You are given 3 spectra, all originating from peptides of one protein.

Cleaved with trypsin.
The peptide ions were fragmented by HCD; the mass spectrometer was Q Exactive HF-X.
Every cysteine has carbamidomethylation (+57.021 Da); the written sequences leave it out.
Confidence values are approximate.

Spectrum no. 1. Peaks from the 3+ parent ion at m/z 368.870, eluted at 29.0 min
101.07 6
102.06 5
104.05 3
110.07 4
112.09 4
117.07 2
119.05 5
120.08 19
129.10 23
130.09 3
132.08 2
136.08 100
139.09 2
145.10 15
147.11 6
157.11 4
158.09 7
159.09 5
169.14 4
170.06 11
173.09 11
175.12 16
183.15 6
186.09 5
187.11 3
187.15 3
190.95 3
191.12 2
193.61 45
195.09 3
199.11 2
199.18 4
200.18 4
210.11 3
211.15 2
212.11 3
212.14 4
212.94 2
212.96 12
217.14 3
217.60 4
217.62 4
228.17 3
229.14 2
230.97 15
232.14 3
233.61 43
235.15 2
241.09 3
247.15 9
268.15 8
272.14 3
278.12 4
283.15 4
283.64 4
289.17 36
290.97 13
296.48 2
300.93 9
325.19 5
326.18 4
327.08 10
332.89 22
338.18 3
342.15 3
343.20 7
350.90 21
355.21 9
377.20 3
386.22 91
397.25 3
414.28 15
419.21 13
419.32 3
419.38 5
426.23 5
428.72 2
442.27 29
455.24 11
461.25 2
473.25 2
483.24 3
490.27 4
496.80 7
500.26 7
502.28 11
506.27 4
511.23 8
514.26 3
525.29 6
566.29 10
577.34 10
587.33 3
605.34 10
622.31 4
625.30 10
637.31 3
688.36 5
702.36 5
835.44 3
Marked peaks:
| m/z | ion |
|---|---|
| 175.12 | y_1 |
| 232.14 | y_2 |
| 289.17 | y_3 |
| 386.22 | y_4 |
| 193.61 | y_4^2+ |
| 500.26 | y_5 |
| 228.17 | b_2 |
| 343.20 | b_3 |
| 442.27 | b_4 |
| 605.34 | b_5 |
| 157.11 | y_1-H2O |
| 158.09 | y_1-NH3 |
| 272.14 | y_3-NH3 |
| 483.24 | y_5-NH3 |
| 211.15 | b_2-NH3 |
| 325.19 | b_3-H2O |
| 587.33 | b_5-H2O |
| 702.36 | b_6-NH3 |
| 428.72 | b_8-NH3^2+ |
| 200.18 | a_2 |
| 414.28 | a_4 |
| 577.34 | a_5 |
| 212.11 | NP internal |
| 278.12 | YN internal |
| 112.09 | imm(R-NH3) |
| 136.08 | imm(Y) |
Shortlist: {"KVDVYNPGGR": "almost certain"}

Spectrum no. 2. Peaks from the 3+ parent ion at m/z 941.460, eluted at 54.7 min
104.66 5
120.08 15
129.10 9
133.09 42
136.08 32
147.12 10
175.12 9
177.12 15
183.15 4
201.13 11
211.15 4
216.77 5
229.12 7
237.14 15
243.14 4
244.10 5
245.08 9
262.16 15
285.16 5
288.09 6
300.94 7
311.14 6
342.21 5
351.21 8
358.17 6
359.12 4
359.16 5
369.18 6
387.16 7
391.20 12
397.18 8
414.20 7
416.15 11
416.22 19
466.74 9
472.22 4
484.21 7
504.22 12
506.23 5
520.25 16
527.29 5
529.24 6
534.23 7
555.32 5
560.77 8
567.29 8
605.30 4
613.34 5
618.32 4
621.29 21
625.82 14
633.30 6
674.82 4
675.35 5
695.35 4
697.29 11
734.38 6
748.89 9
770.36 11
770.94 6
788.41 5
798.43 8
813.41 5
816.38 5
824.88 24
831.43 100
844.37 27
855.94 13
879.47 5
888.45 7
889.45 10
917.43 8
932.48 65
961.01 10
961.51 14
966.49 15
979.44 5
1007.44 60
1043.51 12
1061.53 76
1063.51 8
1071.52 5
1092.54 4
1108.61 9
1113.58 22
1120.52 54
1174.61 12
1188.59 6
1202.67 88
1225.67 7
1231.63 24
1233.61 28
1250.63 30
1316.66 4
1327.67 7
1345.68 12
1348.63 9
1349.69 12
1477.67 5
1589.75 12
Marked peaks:
| m/z | ion |
|---|---|
| 175.12 | y_1 |
| 262.16 | y_2 |
| 391.20 | y_3 |
| 520.25 | y_4 |
| 621.29 | y_5 |
| 734.38 | y_6 |
| 831.43 | y_7 |
| 416.22 | y_7^2+ |
| 932.48 | y_8 |
| 466.74 | y_8^2+ |
| 1061.53 | y_9 |
| 1174.61 | y_10 |
| 1231.63 | y_11 |
| 1345.68 | y_12 |
| 1589.75 | y_14 |
| 237.14 | b_2 |
| 697.29 | b_7 |
| 844.37 | b_8 |
| 1007.44 | b_9 |
| 504.22 | b_9^2+ |
| 1120.52 | b_10 |
| 560.77 | b_10^2+ |
| 1233.61 | b_11 |
| 1348.63 | b_12 |
| 674.82 | b_12^2+ |
| 1477.67 | b_13 |
| 824.88 | b_15^2+ |
| 1043.51 | y_9-H2O |
| 1327.67 | y_12-H2O |
| 1092.54 | b_20-H2O^2+ |
| 816.38 | a_8 |
| 979.44 | a_9 |
| 183.15 | PL-CO internal |
| 201.13 | ID-CO internal |
| 211.15 | PL internal |
| 229.12 | ID internal |
| 243.14 | LE internal |
| 244.10 | EN internal |
| 245.08 | DE internal |
| 285.16 | NGL internal |
| 311.14 | FY internal |
| 342.21 | IID internal |
| 358.17 | IDE internal |
| 359.12 | DEN internal |
| 414.20 | ENGL internal |
| 416.15 | DENG internal |
| 120.08 | imm(F) |
| 136.08 | imm(Y) |
Shortlist: {"VHGSSNDFYIIDENGLETPLTEESR": "almost certain"}

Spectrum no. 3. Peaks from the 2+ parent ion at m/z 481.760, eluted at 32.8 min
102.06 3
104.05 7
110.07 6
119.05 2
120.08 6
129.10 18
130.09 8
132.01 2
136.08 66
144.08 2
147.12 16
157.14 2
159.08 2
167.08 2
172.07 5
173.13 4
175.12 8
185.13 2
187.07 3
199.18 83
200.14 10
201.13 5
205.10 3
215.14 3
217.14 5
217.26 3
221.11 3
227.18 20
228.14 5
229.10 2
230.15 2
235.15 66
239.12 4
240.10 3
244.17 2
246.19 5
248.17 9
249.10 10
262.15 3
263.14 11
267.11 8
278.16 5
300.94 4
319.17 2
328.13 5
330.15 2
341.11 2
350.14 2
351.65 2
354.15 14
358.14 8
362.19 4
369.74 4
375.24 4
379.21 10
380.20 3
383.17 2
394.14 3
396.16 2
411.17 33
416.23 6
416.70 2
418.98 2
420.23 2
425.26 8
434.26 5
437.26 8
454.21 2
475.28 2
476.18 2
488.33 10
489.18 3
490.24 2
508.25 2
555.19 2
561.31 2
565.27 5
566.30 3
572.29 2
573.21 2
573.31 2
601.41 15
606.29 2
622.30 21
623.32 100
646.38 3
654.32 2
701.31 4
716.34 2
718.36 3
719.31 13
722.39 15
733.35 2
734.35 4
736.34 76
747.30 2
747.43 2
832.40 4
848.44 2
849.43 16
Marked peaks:
| m/z | ion |
|---|---|
| 147.12 | y_1 |
| 248.17 | y_2 |
| 379.21 | y_3 |
| 508.25 | y_4 |
| 565.27 | y_5 |
| 622.30 | y_6 |
| 736.34 | y_7 |
| 849.43 | y_8 |
| 227.18 | b_2 |
| 129.10 | y_1-H2O |
| 130.09 | y_1-NH3 |
| 230.15 | y_2-H2O |
| 490.24 | y_4-H2O |
| 719.31 | y_7-NH3 |
| 832.40 | y_8-NH3 |
| 416.70 | y_8-NH3^2+ |
| 437.26 | b_5-H2O |
| 199.18 | a_2 |
| 229.10 | NGG internal |
| 358.14 | NGGE internal |
| 102.06 | imm(E) |
| 104.05 | imm(M) |
Shortlist: {"LLNGGEMTK": "almost certain"}

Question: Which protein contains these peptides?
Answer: Diaminopimelate epimerase (dapF, A0A1D2LWM3, Brochothrix thermosphacta).

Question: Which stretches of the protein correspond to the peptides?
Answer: VHGSSNDFYIIDENGLETPLTEESR (8-32), LLNGGEMTK (240-248), KVDVYNPGGR (249-258).

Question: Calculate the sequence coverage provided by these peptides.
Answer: 13% of the sequence (44 out of 326 residues).